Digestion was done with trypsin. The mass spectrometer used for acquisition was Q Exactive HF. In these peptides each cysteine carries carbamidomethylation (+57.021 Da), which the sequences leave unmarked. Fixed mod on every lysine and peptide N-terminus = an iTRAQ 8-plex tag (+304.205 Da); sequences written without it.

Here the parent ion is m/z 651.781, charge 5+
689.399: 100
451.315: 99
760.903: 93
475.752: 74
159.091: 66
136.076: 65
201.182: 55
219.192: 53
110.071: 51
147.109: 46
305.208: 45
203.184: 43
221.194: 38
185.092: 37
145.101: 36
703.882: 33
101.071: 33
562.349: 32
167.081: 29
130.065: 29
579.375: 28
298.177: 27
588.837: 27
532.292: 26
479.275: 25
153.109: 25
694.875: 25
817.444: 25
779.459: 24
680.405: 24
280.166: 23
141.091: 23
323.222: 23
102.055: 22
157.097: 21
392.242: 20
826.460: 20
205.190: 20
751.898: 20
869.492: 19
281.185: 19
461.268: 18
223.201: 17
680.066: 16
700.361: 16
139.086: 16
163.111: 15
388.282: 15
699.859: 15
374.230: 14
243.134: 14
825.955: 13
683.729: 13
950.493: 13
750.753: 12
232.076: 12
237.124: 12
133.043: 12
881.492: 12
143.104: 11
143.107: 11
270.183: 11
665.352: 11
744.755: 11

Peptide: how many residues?
Residue count: 20.

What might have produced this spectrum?
YNRPDIIETNIKPSILEAQK
Conf.: very strong
Other possibilities: -

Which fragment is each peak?
y(1) at 451.315, y(2) at 579.375, y(4) at 779.459, b(5) at 950.493, b(5)²⁺ at 475.752, b(6)²⁺ at 532.292, b(7)²⁺ at 588.837, b(9)²⁺ at 703.882, b(10)²⁺ at 760.903, b(11)²⁺ at 817.444, b(12)³⁺ at 689.399, b(14)³⁺ at 750.753, y(2)-NH3 at 562.349, b(9)-H2O²⁺ at 694.875, b(10)-H2O²⁺ at 751.898, int PSI-H2O at 280.166, int PSI at 298.177, imm Q at 101.071, imm E at 102.055, imm Y at 136.076

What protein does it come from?
Elongator complex protein 1 (ELP1, A0A452G121), residues 1099 to 1118; it is shared, with other genes numbering 1.

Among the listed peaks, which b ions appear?
b5, b6, b7, b9, b10, b11, b12 and b14.

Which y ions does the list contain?
y1, y2 and y4.

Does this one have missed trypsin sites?
Missed cleavages: none.